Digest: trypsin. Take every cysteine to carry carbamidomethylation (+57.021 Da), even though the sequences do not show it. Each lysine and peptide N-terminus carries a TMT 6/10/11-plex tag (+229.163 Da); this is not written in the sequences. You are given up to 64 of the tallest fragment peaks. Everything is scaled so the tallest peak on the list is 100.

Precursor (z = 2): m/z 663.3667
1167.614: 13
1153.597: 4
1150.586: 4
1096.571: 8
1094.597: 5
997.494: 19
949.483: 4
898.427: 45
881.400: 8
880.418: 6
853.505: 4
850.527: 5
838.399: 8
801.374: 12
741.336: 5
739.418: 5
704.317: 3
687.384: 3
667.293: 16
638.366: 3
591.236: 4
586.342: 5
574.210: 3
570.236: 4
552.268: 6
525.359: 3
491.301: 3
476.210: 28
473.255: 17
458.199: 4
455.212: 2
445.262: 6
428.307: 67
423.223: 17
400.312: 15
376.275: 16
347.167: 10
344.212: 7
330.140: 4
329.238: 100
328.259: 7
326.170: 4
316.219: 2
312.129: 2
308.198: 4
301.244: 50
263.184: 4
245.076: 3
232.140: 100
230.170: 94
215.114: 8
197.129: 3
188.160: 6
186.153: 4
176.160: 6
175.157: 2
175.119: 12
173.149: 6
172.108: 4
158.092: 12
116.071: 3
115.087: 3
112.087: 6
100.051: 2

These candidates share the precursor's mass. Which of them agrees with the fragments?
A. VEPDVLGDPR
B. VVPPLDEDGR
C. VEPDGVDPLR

B, i.e. VVPPLDEDGR. b and y ions with a match: 3 for A, 14 for B and 3 for C.

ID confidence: 99%
Peak identities: 175.119 [y1] | 232.140 [y2] | 347.167 [y3] | 476.210 [y4] | 591.236 [y5] | 704.317 [y6] | 801.374 [y7] | 898.427 [y8] | 997.494 [y9] | 329.238 [b1] | 428.307 [b2] | 525.359 [b3] | 850.527 [b6] | 1094.597 [b8] | 158.092 [y1-NH3] | 215.114 [y2-NH3] | 330.140 [y3-NH3] | 458.199 [y4-H2O] | 574.210 [y5-NH3] | 880.418 [y8-H2O] | 881.400 [y8-NH3] | 301.244 [a1] | 400.312 [a2] | 197.129 [internal VP] | 245.076 [internal DE] | 308.198 [internal PPL] | 326.170 [internal PLD] | 423.223 [internal PPLD] | 455.212 [internal PLDE] | 552.268 [internal PPLDE] | 570.236 [internal PLDED] | 667.293 [internal PPLDED] | 112.087 [immonium R-NH3] | 230.170 [tag ion]